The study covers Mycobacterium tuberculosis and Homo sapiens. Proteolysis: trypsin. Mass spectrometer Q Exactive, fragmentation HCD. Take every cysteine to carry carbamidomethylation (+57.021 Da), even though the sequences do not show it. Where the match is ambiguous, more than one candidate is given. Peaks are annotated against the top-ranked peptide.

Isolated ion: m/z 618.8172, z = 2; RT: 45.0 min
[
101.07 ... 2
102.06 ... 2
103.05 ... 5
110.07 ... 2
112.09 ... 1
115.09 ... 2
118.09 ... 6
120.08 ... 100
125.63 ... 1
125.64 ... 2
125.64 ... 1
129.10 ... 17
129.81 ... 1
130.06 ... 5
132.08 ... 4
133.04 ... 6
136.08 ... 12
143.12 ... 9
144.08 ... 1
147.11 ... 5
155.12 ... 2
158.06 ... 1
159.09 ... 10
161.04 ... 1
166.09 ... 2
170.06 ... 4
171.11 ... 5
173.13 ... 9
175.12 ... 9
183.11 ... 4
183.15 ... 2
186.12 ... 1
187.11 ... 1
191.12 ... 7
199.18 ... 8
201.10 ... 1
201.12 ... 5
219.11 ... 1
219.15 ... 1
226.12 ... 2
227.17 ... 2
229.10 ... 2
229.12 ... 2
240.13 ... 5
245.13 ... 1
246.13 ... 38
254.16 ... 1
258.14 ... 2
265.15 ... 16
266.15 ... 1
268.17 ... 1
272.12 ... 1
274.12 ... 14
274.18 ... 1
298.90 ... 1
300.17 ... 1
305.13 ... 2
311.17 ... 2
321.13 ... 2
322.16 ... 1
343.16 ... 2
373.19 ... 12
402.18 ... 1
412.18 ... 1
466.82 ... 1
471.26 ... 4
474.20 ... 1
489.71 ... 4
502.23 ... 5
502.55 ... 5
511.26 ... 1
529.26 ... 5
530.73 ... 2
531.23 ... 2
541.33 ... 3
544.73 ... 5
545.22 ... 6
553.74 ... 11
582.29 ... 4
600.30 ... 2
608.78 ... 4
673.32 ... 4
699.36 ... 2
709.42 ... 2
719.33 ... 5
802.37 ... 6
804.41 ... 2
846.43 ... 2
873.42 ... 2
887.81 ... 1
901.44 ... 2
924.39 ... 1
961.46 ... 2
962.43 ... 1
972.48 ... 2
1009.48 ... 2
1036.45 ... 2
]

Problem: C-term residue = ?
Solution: The residue is valine (V).

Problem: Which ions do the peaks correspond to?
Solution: 118.09 is y1 +V | 265.15 is y2 +F | 274.12 is b2 +CL | 373.19 is b3 +V | 502.23 is b4 +E | 802.37 is b7 +KGD | 901.44 is b8 +V | 972.48 is b9 +A | 846.43 is y8-H2O | 133.04 is a1 | 246.13 is a2 | 143.12 is internal-VA-CO | 171.11 is internal-VA | 186.12 is internal-KG | 191.12 is internal-AF-CO | 201.12 is internal-VE-CO | 219.11 is internal-AF | 229.12 is internal-VE | 240.13 is internal-EK-H2O | 258.14 is internal-EK | 272.12 is internal-GDV | 343.16 is internal-GDVA | 102.06 is imm. E | 120.08 is imm. F

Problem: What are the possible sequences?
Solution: CLVEKGDVAFV
Reliability: 0.99
Competing matches: none

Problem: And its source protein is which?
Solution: Serotransferrin (TF, P02787, Homo sapiens), residues 542 to 552 (shared; other genes: 1).

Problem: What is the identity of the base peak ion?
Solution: m/z 120.08 is labelled imm. F, which refers to the immonium ion of phenylalanine.

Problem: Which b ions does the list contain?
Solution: b2, b3, b4, b7, b8 and b9.